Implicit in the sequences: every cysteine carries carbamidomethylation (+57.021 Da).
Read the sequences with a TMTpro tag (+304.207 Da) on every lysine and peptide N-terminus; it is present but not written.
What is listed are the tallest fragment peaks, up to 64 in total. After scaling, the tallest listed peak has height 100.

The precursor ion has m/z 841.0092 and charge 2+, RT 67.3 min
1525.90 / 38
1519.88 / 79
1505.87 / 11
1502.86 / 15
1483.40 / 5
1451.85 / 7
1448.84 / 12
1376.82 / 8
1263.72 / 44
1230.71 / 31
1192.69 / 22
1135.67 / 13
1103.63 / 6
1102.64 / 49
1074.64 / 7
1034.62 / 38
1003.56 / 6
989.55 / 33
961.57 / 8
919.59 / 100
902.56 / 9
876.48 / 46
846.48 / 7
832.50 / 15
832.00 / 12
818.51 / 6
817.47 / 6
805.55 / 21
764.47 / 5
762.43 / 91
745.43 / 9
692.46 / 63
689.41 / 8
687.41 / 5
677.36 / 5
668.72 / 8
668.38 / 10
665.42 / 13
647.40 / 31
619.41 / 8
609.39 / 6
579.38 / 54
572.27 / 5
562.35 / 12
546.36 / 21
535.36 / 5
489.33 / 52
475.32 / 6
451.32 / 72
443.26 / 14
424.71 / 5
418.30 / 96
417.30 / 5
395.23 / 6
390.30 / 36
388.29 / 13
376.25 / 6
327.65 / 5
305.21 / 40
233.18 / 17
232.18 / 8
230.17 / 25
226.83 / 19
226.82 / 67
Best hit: LAGTN(deam)NILQK, 0.99
Modifications: deamidation on N5
Elemental formula: C62[13C]14H131N15[15N]4O22
Cleavages seen: 9 of 9
Species: Bdellovibrio bacteriovorus
Precursor neutral mass: 1680.004 Da
Fragment ions:
1525.90 / 38 "unknown"
1519.88 / 79 "unknown"
1505.87 / 11 "unknown"
1502.86 / 15 "unknown"
1483.40 / 5 "unknown"
1451.85 / 7 "unknown"
1448.84 / 12 "unknown"
1376.82 / 8 "unknown"
1263.72 / 44 "y9"
1230.71 / 31 "b9"
1192.69 / 22 "y8"
1135.67 / 13 "y7"
1103.63 / 6 "unknown"
1102.64 / 49 "b8"
1074.64 / 7 "a8"
1034.62 / 38 "y6"
1003.56 / 6 "unknown"
989.55 / 33 "b7"
961.57 / 8 "a7"
919.59 / 100 "y5"
902.56 / 9 "y5-NH3"
876.48 / 46 "b6"
846.48 / 7 "unknown"
832.50 / 15 "prec-NH3++"
832.00 / 12 "prec-H2O++"
818.51 / 6 "unknown"
817.47 / 6 "unknown"
805.55 / 21 "y4"
764.47 / 5 "unknown"
762.43 / 91 "b5"
745.43 / 9 "unknown"
692.46 / 63 "y3"
689.41 / 8 "unknown"
687.41 / 5 "unknown"
677.36 / 5 "unknown"
668.72 / 8 "unknown"
668.38 / 10 "unknown"
665.42 / 13 "unknown"
647.40 / 31 "b4"
619.41 / 8 "a4"
609.39 / 6 "unknown"
579.38 / 54 "y2"
572.27 / 5 "unknown"
562.35 / 12 "y2-NH3"
546.36 / 21 "b3"
535.36 / 5 "unknown"
489.33 / 52 "b2"
475.32 / 6 "unknown"
451.32 / 72 "y1"
443.26 / 14 "unknown"
424.71 / 5 "unknown"
418.30 / 96 "b1"
417.30 / 5 "unknown"
395.23 / 6 "unknown"
390.30 / 36 "a1"
388.29 / 13 "unknown"
376.25 / 6 "unknown"
327.65 / 5 "unknown"
305.21 / 40 "whole tag"
233.18 / 17 "unknown"
232.18 / 8 "unknown"
230.17 / 25 "unknown"
226.83 / 19 "unknown"
226.82 / 67 "unknown"

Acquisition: Protein digestion was performed with trypsin. The instrument was Orbitrap Fusion Lumos.